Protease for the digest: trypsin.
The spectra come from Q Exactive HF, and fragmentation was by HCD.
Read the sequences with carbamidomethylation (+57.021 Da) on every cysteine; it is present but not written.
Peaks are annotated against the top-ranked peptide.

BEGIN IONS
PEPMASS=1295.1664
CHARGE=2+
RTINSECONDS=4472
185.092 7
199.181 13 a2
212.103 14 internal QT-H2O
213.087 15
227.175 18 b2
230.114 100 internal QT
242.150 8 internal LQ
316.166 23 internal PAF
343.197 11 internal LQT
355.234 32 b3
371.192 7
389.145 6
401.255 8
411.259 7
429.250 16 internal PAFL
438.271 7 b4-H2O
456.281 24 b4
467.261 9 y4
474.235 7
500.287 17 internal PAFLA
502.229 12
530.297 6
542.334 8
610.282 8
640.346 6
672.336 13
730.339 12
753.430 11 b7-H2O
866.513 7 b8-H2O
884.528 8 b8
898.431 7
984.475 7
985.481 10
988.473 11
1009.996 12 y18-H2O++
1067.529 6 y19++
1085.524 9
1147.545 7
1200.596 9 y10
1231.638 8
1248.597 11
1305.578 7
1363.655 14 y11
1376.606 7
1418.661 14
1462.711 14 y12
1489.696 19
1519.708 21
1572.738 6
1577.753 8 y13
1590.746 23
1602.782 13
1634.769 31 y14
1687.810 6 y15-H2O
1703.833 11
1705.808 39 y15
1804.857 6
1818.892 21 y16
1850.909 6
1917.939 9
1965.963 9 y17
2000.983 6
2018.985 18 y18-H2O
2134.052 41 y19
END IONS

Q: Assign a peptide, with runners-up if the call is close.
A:
#1 ILQTPAFLAGDVYTNFIEEHLTP - 0.99

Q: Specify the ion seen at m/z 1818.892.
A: The ion observed at m/z 1818.892 is y16. It represents the last 16 residues (LAGDVYTNFIEEHLTP), charge 1+.

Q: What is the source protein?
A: Biotin carboxylase (accC, Q55160), residues 426 to 448.